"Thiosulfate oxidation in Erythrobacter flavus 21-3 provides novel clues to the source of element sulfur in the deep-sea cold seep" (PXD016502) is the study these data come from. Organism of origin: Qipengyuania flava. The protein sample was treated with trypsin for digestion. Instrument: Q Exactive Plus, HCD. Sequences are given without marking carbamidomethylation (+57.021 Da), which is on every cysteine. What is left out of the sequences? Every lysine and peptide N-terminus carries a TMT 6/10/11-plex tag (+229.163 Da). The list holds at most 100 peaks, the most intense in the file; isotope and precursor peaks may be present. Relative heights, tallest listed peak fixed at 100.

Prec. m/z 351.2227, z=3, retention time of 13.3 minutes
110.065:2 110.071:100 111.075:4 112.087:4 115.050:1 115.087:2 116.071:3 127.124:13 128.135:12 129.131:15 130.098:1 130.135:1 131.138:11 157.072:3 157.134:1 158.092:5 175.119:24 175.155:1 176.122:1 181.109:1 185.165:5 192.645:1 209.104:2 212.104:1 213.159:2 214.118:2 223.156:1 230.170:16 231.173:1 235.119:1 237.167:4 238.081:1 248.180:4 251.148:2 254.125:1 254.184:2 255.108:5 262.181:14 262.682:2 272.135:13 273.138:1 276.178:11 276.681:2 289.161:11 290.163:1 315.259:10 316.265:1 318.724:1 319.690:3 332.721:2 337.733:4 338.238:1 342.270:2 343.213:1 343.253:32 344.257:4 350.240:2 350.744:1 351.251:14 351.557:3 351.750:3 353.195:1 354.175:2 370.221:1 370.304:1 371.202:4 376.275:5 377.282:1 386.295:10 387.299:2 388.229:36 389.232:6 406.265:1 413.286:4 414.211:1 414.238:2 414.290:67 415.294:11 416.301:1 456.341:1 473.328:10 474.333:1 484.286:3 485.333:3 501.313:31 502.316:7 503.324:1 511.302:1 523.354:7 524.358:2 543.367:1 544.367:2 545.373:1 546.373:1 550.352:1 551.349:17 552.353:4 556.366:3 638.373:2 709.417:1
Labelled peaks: y1 +R at 175.12 | y2 +N at 289.16 | y3 +V at 388.23 | y4 +L at 501.31 | y5 +H at 638.37 | y5²⁺ at 319.69 | b1 +L at 343.25 | b2 +A at 414.29 | b3 +H at 551.35 | b3²⁺ at 276.18 | b4²⁺ +L at 332.72 | y1-NH3 at 158.09 | y2-NH3 at 272.14 | y3-H2O at 370.22 | y3-NH3 at 371.20 | y4-NH3 at 484.29 | a1 at 315.26 | a2 at 386.30 | a3 at 523.35 | internal AH-CO at 181.11 | internal LV-CO at 185.17 | internal AH at 209.10 | internal LV at 213.16 | internal VN at 214.12 | internal HL-CO at 223.16 | internal HL at 251.15 | immonium H at 110.07 | immonium R-NH3 at 112.09 | tag ion at 230.17 | reporter ion at 127.12 | reporter ion at 128.14 | reporter ion at 129.13 | reporter ion at 130.14 | reporter ion at 131.14 | immonium H 13C at 111.08 | y1 13C at 176.12 | tag ion 13C at 231.17 | y2-NH3 13C at 273.14 | b3²⁺ 13C at 276.68 | y2 13C at 290.16 | a1 13C at 316.27 | b1 13C at 344.26 | a2 13C at 387.30 | y3 13C at 389.23 | b2 13C at 415.29 | b2 13C2 at 416.30 | y4 13C at 502.32 | y4 13C2 at 503.32 | a3 13C at 524.36 | b3 13C at 552.35
Putative peptide: LAHLVNR [99%]
Calculated mass: 1050.6501 Da
Mass error: -3.6 ppm
Backbone bonds with an ion: 6 of 6
Order taken from the database: none